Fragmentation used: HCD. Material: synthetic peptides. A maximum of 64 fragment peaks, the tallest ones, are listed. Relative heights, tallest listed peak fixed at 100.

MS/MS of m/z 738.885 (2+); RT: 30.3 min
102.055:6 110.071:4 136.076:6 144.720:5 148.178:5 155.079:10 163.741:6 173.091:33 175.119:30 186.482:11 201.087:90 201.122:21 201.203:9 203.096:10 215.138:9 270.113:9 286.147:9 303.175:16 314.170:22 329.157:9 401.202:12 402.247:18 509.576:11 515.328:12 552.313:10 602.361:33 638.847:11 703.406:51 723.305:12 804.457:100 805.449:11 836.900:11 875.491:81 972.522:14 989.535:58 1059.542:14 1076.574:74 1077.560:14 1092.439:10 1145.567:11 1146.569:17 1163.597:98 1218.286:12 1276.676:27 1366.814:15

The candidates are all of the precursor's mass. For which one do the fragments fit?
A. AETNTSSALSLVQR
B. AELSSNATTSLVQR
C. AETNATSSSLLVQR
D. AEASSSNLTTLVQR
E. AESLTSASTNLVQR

Select B (AELSSNATTSLVQR). Matched fragment ions of the b and y series: 8 for A, 16 for B, 7 for C, 7 for D and 9 for E.

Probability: 99%
Peaks accounted for: 175.12 y1 +R, 303.18 y2 +Q, 402.25 y3 +V, 515.33 y4 +L, 602.36 y5 +S, 703.41 y6 +T, 804.46 y7 +T, 875.49 y8 +A, 989.54 y9 +N, 1076.57 y10 +S, 1163.60 y11 +S, 1276.68 y12 +L, 638.85 y12++, 201.09 b2 +AE, 314.17 b3 +L, 401.20 b4 +S, 286.15 y2-NH3, 972.52 y9-NH3, 1059.54 y10-NH3, 1146.57 y11-NH3, 173.09 a2, 201.12 int. LS, 102.06 imm E